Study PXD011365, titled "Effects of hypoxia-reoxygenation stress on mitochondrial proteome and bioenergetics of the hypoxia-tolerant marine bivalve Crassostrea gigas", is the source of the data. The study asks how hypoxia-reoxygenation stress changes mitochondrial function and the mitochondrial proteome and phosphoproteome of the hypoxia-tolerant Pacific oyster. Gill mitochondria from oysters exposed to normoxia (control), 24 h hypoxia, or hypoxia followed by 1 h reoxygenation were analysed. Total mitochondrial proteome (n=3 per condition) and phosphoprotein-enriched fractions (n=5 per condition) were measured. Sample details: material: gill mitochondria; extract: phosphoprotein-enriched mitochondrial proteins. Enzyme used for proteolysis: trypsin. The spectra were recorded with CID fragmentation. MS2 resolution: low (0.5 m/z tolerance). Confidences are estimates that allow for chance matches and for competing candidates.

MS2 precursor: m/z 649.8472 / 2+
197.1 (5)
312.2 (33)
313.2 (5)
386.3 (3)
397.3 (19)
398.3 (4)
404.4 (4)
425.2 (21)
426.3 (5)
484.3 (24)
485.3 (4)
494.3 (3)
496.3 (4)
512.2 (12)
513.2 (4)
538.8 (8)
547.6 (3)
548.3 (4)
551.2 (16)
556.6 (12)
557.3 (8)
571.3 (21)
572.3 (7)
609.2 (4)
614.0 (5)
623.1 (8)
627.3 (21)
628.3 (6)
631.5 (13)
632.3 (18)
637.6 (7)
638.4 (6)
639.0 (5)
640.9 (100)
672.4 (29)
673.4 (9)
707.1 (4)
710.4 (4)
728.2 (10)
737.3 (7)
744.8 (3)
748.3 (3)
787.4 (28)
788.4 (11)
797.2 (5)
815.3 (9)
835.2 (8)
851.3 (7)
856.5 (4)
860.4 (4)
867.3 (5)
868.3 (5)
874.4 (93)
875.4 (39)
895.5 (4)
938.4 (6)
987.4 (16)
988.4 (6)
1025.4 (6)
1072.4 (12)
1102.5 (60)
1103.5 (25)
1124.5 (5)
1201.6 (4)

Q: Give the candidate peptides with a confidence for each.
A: PVDISDTSPIVR
Match confidence: high

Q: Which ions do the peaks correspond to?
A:
precursor-H2O 2+	640.9
y8	874.4
y10	1102.5
y8 isotope	875.4
b3	312.2
y6	672.4
y7	787.4
y10 isotope	1103.5
y4	484.3
b4	425.2
b6	627.3
y5	571.3
a4	397.3
y9	987.4
b5	512.2
y7 isotope	788.4
b7	728.2
y6 isotope	673.4
b8	815.3
y5 isotope	572.3
b10	1025.4
b6 isotope	628.3
y9 isotope	988.4
b11	1124.5
b4 isotope	426.3
b2	197.1
b7-H2O	710.4
b6-H2O	609.2
b5 isotope	513.2
y11	1201.6
y8-H2O	856.5
y4 isotope	485.3

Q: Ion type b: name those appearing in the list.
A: b2, b3, b4, b5, b6, b7, b8, b10 and b11.

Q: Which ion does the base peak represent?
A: That peak, m/z 640.9, is precursor-H2O 2+: the whole peptide after loss of water.

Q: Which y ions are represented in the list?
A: y4, y5, y6, y7, y8, y9, y10 and y11.